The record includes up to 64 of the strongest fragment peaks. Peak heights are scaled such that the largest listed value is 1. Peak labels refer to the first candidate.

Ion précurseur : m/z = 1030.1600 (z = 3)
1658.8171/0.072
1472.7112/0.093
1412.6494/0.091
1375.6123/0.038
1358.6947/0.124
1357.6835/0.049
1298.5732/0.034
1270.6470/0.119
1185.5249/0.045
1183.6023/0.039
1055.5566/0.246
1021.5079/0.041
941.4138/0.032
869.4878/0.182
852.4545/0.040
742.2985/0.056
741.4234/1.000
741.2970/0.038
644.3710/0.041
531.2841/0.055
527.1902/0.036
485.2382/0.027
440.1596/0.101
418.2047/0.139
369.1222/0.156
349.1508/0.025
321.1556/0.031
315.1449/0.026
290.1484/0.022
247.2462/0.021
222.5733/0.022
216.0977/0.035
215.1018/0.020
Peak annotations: y2 +DR 290.1484, y3 +Q 418.2047, y4 +I 531.2841, y5 +L 644.3710, y6 +P 741.4234, y7 +Q 869.4878, y8 +W 1055.5566, y9 +Q 1183.6023, y10 +S 1270.6470, y11 +S 1357.6835, y12 +D 1472.7112, y13 +W 1658.8171, y7-NH3 852.4545, b3-NH3 369.1222, b4-NH3 440.1596, b5-NH3 527.1902, b7-H2O 741.2970, b9-H2O 941.4138, b11-NH3 1185.5249, b13-NH3 1412.6494, internal SQ 216.0977, internal QW 315.1449, b7-H2O iso1 742.2985, y11 iso1 1358.6947
Best hit: QPC[Carbamidomethyl]ASQSSLKDINWDSSQWQPLIQDR selected as M+1 (0.90)
Molecular formula: C132H203N39O45S | Share of listed intensity explained: 92% | Bond coverage: 12 of 25 | Observed mass: 3087.458 Da (M+1 peak) | Order not shown by the fragments: Q1-N13, D25-R26

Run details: This one is from Homo sapiens. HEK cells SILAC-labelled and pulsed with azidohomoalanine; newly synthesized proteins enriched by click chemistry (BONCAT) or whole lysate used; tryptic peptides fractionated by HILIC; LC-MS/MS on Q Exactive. Sample conditions: material: cultured cells; fraction: HILIC fraction 14. Digestion enzyme: trypsin. Fragmentation technique: HCD.